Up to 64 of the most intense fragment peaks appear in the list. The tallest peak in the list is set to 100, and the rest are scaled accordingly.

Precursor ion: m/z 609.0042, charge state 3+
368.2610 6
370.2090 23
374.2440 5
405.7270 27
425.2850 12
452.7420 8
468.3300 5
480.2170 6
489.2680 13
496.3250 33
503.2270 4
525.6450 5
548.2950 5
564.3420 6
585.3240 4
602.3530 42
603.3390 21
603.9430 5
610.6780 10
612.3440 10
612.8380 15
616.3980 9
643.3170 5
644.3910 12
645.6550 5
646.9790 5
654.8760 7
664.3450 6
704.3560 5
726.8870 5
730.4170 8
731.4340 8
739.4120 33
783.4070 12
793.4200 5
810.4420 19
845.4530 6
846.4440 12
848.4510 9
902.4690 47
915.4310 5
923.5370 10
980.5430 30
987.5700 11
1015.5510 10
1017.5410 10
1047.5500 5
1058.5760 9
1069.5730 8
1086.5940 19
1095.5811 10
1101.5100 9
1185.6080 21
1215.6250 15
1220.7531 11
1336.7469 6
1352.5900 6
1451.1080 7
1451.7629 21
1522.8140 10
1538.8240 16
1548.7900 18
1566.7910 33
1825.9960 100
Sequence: none found
Observed mass: 1823.991 Da

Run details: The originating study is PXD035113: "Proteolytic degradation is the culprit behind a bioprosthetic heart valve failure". The sample was taken from Homo sapiens. Cleavage enzyme: trypsin. The spectra were recorded on maXis.